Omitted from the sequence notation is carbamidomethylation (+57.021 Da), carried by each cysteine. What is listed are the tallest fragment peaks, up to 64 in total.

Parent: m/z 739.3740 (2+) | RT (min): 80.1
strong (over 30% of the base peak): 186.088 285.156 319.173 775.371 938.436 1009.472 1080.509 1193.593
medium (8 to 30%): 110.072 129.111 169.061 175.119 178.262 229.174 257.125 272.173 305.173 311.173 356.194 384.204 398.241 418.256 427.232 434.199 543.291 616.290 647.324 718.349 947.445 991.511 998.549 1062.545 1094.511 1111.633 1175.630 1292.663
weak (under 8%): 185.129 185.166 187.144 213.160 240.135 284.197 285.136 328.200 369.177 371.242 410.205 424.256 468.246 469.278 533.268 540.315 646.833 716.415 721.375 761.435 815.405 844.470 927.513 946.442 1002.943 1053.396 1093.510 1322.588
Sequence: GQVIAAYGANVN[Deamidated]GSR [confident]
Mass error: +0.9 ppm
Explained intensity: 62%
Bonds covered: 11 of 14
Protein match: Lipoprotein protein (lppB, Q2K964)
Organism: Rhizobium etli
Stretches of unproven order: G1-Q2, A9-N10, G13-S14
Marked peaks:
169.061 b_2-NH3
175.119 y_1
185.129 int. IA
185.166 int. VI-CO
186.088 b_2
213.160 int. VI
284.197 int. VIA
285.156 b_3
319.173 y_3
398.241 b_4
434.199 y_4
469.278 b_5
533.268 y_5
540.315 b_6
646.833 y_13^2+
718.349 y_7
775.371 y_8
938.436 y_9
1009.472 y_10
1080.509 y_11
1193.593 y_12
1292.663 y_13

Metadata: Derived from Rhizobium etli CFN 42. Conditions of this sample: strain: CFN42; material: free-living cells; setting: free-living culture; time: 6 h growth; medium: minimal medium with ammonium chloride and succinate. Digested with trypsin. Tandem mass spectra were obtained on LTQ by means of HCD fragmentation.